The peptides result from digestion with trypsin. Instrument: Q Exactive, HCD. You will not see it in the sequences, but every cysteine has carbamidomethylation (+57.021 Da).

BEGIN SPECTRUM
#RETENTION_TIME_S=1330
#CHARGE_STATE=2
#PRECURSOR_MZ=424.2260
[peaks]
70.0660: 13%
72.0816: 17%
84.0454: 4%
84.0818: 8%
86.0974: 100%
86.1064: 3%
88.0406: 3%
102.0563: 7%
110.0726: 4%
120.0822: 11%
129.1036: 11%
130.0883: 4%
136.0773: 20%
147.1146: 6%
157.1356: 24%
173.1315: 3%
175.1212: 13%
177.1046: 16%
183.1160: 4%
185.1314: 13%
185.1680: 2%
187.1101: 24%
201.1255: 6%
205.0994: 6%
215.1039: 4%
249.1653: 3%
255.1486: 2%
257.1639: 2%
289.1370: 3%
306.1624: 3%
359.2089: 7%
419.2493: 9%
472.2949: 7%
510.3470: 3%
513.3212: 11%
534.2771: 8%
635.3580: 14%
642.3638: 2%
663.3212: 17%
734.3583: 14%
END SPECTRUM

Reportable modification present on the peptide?
No.

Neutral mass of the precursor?
846.437 Da, calculated as (m/z − 1.00728) × 2.

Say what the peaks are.
m/z 175.1212: y1
m/z 306.1624: y2
m/z 419.2493: y3
m/z 534.2771: y4
m/z 663.3212: y5
m/z 734.3583: y6
m/z 185.1314: b2
m/z 289.1370: y2-NH3
m/z 157.1356: a2
m/z 84.0454: Imm-E-H2O
m/z 86.0974: Imm-L/I
m/z 88.0406: Imm-D
m/z 102.0563: Imm-E

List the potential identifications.
LAEDIMR
How sure: 99%

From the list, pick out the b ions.
b2.

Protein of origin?
Vimentin (VIM, P08670), residues 178 to 184.